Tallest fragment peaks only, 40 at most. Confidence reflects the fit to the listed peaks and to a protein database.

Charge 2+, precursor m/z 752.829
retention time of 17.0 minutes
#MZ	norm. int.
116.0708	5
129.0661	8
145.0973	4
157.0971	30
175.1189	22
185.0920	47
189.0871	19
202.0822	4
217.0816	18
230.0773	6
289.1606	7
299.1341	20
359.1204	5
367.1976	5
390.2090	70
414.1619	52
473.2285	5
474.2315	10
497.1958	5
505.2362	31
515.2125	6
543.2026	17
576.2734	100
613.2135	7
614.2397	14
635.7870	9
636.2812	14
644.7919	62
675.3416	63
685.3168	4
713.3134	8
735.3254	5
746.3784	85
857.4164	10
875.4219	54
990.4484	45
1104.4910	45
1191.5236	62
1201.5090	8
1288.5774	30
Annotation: 175.1189 y1 +R; 289.1606 y2 +N; 390.2090 y3 +T; 505.2362 y4 +D; 576.2734 y5 +A; 675.3416 y6 +V; 746.3784 y7 +A; 875.4219 y8 +E; 990.4484 y9 +D; 1104.4910 y10 +N; 1191.5236 y11 +S; 1288.5774 y12 +P; 644.7919 y12++; 217.0816 b2 +TD; 515.2125 b5 +PSN; 857.4164 y8-H2O; 635.7870 y12-H2O++; 636.2812 y12-NH3++; 497.1958 b5-H2O; 613.2135 b6-NH3; 189.0871 a2; 157.0971 PS-CO internal; 185.0920 PS internal; 202.0822 SN internal; 230.0773 ND internal; 299.1341 PSN internal; 359.1204 NDE internal; 414.1619 DPSN internal; 543.2026 PSNDE internal; 614.2397 PSNDEA internal
Peptide call: TDPSNDEAVADTNR (confidence 99%)
Modified residues: none
Molecular formula: C58H93N19O28
Matched intensity: 94%
Bond coverage: 12 of 13
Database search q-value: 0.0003
Stretches of unproven order: T1-D2

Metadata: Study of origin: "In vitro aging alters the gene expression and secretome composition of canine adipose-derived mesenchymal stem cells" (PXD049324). The sample was obtained from Canis lupus familiaris. Sample details: strain: adipose-derived mesenchymal stem cells; material: secretome (conditioned culture medium); health: healthy donor; medium: serum-free DMEM low glucose, 48 h; extract: TCA/deoxycholate protein precipitation, trypsin digest. The proteins had been digested by trypsin. The spectra were recorded on Q Exactive Plus.